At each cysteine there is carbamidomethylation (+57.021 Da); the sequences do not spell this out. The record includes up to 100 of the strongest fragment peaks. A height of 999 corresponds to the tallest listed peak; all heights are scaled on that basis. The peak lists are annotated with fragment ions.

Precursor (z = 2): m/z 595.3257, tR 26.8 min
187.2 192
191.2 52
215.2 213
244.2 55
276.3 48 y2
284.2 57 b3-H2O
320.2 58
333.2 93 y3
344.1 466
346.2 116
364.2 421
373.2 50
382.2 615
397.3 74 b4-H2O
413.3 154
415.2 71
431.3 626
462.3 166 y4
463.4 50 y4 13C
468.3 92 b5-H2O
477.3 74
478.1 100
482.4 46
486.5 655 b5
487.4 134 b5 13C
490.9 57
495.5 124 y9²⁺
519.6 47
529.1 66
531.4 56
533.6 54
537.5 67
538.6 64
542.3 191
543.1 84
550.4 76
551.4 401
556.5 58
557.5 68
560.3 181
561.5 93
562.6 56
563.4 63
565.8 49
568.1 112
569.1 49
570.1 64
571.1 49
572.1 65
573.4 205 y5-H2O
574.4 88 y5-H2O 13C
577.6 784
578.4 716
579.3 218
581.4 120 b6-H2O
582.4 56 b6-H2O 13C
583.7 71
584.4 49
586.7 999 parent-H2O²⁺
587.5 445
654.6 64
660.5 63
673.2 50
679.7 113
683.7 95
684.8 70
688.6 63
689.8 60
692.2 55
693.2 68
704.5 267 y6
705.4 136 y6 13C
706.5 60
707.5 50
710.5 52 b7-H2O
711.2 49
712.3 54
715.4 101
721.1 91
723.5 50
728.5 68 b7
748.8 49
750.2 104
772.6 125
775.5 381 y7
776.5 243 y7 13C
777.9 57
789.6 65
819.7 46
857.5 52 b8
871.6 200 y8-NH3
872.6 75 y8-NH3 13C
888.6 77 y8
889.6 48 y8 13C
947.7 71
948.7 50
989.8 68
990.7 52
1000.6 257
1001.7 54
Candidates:
1. ISTIAIEEGTR, confident, 99%
Modified residues: none
Elemental formula: C50H88N14O19
Explained intensity: 32%
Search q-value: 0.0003
Source protein: Elongation factor Tu (tuf, P33166)
Species: Bacillus subtilis
Peptide ends: one end was not made by the enzyme

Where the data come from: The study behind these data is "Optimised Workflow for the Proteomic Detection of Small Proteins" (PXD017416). Sampled organism(s): Bacillus subtilis subsp. subtilis str. 168. The proteins were cleaved with trypsin. These are CID spectra. Fragment tolerance: 0.5 m/z.